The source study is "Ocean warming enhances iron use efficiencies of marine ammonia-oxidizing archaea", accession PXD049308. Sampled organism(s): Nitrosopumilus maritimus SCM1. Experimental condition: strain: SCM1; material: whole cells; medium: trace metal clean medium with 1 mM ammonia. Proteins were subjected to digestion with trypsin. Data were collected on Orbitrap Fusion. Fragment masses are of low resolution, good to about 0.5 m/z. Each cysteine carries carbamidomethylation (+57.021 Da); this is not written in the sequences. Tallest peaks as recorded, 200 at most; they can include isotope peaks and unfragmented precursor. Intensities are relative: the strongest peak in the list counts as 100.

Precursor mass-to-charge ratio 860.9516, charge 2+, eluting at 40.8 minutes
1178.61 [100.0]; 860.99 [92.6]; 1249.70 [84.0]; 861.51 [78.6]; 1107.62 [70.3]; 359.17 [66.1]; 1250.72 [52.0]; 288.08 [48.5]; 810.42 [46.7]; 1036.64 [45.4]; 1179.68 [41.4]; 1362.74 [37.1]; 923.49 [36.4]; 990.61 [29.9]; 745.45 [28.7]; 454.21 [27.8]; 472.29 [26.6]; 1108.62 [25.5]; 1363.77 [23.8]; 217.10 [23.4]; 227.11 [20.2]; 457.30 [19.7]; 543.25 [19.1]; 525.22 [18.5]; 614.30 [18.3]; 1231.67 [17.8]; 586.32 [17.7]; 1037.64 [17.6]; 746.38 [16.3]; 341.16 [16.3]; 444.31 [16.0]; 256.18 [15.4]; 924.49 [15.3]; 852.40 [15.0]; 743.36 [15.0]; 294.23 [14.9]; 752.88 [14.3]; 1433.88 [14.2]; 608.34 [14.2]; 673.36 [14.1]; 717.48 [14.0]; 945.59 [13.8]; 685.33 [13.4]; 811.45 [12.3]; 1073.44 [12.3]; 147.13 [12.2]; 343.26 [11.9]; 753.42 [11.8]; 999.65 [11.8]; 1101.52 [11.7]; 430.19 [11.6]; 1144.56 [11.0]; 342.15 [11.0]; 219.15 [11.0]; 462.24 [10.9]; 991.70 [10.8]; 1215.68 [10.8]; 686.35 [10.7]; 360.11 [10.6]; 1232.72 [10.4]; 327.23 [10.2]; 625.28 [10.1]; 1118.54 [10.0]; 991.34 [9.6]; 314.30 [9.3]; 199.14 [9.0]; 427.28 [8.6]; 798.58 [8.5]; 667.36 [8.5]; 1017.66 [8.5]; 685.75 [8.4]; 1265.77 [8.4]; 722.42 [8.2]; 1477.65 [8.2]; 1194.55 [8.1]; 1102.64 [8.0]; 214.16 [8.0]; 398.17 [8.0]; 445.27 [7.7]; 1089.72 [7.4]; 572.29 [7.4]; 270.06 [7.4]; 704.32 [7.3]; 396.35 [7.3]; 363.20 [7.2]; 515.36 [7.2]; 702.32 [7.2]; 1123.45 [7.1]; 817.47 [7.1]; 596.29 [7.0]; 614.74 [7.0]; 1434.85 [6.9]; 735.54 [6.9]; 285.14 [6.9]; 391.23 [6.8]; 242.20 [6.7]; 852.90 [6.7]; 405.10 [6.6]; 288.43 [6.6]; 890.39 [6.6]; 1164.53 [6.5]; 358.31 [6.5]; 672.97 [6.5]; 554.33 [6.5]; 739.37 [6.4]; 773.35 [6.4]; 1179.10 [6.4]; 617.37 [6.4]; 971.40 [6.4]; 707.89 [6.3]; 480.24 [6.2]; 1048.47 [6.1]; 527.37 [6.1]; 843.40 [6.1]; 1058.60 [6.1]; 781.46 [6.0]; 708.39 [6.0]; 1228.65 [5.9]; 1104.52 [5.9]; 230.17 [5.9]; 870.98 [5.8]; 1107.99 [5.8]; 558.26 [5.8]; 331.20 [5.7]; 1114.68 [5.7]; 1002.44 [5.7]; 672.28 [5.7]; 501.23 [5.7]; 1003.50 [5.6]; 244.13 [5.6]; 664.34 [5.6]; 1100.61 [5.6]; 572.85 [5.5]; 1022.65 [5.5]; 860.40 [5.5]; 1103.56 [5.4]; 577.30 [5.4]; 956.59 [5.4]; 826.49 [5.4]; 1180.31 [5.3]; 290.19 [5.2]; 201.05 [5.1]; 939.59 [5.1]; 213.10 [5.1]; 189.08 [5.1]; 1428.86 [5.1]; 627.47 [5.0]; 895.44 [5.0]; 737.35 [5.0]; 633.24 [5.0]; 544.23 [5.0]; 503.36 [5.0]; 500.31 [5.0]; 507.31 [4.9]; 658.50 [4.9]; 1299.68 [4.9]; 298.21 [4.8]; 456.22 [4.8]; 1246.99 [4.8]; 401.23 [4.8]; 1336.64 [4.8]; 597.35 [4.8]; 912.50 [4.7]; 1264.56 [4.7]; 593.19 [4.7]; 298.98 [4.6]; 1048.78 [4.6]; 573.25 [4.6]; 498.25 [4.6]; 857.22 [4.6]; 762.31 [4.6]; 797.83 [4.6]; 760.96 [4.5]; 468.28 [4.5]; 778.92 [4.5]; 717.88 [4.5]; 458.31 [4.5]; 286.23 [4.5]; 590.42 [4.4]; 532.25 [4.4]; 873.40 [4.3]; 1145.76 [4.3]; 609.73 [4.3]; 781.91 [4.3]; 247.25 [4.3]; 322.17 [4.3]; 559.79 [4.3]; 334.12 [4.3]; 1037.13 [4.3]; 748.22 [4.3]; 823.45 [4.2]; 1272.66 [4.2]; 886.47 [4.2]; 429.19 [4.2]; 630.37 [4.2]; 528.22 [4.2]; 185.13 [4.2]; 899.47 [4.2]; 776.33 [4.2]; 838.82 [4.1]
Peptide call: SEAALAAAIIHSEYFK (0.99)
Mods: none
Chemical formula: C79H121N19O24
Calculated monoisotopic mass: 1719.8832 Da
Error: +3.2 ppm
Share of listed intensity explained: 44%
Bonds covered: 14 of 15
Source protein: Carbamoyl-phosphate synthase L chain ATP-binding (Nmar_0273, A9A341)
Taxon: Nitrosopumilus maritimus
Neutral mass: 1719.889 Da
Stretches of unproven order: S1-E2
Matched peaks:
ion	m/z
y1	147.13
a2	189.08
b2-H2O	199.14
b2	217.10
b3-H2O	270.06
b3	288.08
y2	294.23
a4	331.20
b4-H2O	341.16
b4	359.17
b4 iso1	360.11
a5	444.31
b5-H2O	454.21
y3	457.30
y3 iso1	458.31
b5	472.29
a6	515.36
b6-H2O	525.22
b6	543.25
b6 iso1	544.23
y4	586.32
b7-H2O	596.29
b7	614.30
b8-H2O	667.36
y5	673.36
b8	685.33
y13^2	717.48
b9	798.58
y6	810.42
y6 iso1	811.45
y7	923.49
y7 iso1	924.49
y8	1036.64
y9	1107.62
y10	1178.61
y11-H2O	1231.67
y11-H2O iso1	1232.72
y11	1249.70
y11 iso1	1250.72
y12	1362.74
y12 iso1	1363.77
y13	1433.88
y13 iso1	1434.85